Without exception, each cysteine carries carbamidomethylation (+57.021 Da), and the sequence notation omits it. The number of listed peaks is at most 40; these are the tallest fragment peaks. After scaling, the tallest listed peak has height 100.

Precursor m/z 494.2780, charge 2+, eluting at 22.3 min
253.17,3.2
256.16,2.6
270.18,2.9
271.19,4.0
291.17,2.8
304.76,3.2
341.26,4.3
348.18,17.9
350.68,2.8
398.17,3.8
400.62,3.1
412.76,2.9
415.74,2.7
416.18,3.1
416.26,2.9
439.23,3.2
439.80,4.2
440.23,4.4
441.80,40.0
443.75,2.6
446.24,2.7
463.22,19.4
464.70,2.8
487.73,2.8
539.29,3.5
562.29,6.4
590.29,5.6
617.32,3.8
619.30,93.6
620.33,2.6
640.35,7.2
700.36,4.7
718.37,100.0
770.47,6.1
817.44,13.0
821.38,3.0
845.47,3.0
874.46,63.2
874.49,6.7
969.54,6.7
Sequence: IGVVGVN(deam)GSGK
Match confidence: very strong
Also possible: -
PTMs: deamidation on N7; Formula: C42H74N12O15; Mass error: +1.8 ppm; Share of listed intensity explained: 69%; Protein: Energy-dependent translational throttle protein EttA (ettA, A0A0H3CA59); Location: 36-46; Measured neutral mass: 986.541 Da; Order taken from the database: S9-K11
Peak annotations: 291.17 (y3), 348.18 (y4), 463.22 (y5), 562.29 (y6), 619.30 (y7), 718.37 (y8), 817.44 (y9), 874.46 (y10), 270.18 (b3), 700.36 (y8-H2O), 256.16 (GVV internal)

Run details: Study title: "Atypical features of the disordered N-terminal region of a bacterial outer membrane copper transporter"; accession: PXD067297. This sample is of Caulobacter vibrioides NA1000 origin. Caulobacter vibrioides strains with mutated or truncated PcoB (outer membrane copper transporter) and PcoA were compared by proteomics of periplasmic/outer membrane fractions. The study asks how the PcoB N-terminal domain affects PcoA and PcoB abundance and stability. Sample details: strain: NA1000; medium: PYE. The protein sample was treated with trypsin for digestion. Spectra were acquired on timsTOF Pro.